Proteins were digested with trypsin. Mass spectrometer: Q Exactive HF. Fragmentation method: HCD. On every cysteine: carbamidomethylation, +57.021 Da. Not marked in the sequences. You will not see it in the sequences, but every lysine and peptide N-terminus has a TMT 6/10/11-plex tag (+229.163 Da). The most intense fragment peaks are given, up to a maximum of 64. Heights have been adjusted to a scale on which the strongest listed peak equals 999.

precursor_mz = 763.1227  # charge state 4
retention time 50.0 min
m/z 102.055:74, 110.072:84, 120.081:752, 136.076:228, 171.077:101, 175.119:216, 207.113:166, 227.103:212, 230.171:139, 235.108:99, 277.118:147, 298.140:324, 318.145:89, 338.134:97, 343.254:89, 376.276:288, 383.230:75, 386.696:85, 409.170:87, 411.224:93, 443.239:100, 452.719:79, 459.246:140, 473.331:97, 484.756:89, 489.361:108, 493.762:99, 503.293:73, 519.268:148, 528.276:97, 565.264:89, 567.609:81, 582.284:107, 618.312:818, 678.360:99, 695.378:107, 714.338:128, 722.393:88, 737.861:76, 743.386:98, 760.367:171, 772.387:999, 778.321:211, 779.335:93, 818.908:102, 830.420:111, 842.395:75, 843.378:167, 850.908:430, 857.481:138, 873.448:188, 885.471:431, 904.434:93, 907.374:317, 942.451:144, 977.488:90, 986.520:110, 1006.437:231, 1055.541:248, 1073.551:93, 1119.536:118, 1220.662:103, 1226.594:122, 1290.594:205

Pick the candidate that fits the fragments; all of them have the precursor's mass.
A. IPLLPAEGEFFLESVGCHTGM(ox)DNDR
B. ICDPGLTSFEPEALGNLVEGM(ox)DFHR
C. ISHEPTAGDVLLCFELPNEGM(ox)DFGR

Best fit: B
How many b and y ions match? 2 for A, 15 for B and 3 for C.

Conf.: near certain, 99%
Peak assignments:
- 175.119: y(1)
- 459.246: y(3)
- 907.374: y(7)
- 1006.437: y(8)
- 1119.536: y(9)
- 1290.594: y(11)
- 737.861: y(13)^2
- 850.908: y(15)^2
- 567.609: y(15)^3
- 343.254: b(1)
- 618.312: b(3)
- 772.387: b(5)
- 885.471: b(6)
- 986.520: b(7)
- 1073.551: b(8)
- 714.338: y(6)-64
- 843.378: y(7)-64
- 1226.594: y(11)-64
- 818.908: y(15)-64^2
- 842.395: y(15)-17^2
- 1055.541: b(8)-18
- 857.481: a(6)
- 207.113: int SF-28
- 227.103: int EP
- 235.108: int SF
- 277.118: int FE
- 298.140: int PEA
- 411.224: int PEAL
- 102.055: immonium E
- 110.072: immonium H
- 120.081: immonium F
- 230.171: tag ion